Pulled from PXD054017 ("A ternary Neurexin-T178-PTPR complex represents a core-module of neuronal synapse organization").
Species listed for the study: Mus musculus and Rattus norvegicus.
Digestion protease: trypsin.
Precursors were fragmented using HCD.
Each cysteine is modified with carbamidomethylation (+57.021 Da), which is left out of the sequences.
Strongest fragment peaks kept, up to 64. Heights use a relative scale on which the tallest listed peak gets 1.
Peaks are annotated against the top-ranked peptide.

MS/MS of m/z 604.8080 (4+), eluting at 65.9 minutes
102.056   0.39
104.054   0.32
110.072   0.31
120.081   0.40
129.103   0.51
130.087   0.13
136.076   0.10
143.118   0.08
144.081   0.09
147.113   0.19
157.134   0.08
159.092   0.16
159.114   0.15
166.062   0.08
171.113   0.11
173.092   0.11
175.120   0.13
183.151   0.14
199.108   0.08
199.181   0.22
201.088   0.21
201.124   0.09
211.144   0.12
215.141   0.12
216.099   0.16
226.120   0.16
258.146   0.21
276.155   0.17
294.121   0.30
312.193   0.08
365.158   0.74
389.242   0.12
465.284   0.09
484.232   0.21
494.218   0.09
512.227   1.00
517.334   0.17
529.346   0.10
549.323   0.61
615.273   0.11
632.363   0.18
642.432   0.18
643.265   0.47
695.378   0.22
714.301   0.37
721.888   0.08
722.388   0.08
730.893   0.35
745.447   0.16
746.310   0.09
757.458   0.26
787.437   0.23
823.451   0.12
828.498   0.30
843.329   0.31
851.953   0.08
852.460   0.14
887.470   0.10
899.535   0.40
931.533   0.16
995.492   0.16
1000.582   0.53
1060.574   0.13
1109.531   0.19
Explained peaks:
| m/z | ion |
|---|---|
| 147.113 | y1 |
| 276.155 | y2 |
| 389.242 | y3 |
| 517.334 | y4 |
| 632.363 | y5 |
| 745.447 | y6 |
| 931.533 | y7 |
| 1060.574 | y8 |
| 695.378 | y11++ |
| 730.893 | y12++ |
| 787.437 | y13++ |
| 851.953 | y14++ |
| 887.470 | y15++ |
| 166.062 | b1 |
| 294.121 | b2 |
| 365.158 | b3 |
| 512.227 | b4 |
| 643.265 | b5 |
| 714.301 | b6 |
| 129.103 | y1-H2O |
| 130.087 | y1-NH3 |
| 258.146 | y2-H2O |
| 721.888 | y12-H2O++ |
| 722.388 | y12-NH3++ |
| 494.218 | b4-H2O |
| 484.232 | a4 |
| 615.273 | a5 |
| 173.092 | internal AE-CO |
| 201.088 | internal AE |
| 102.056 | imm. E |
| 104.054 | imm. M |
| 110.072 | imm. H |
| 120.081 | imm. F |
| 159.092 | imm. W |
| 852.460 | y14++ isotope |
Putative IDs:
  (fo)-HQAFMAELASNKEWLDKIEK (prob. 0.90)
Chemical formula: C108H166N28O33S
Calculated monoisotopic mass: 2415.1893 Da
Cleavages seen: 17 of 19
Order not shown by the fragments: S10-K12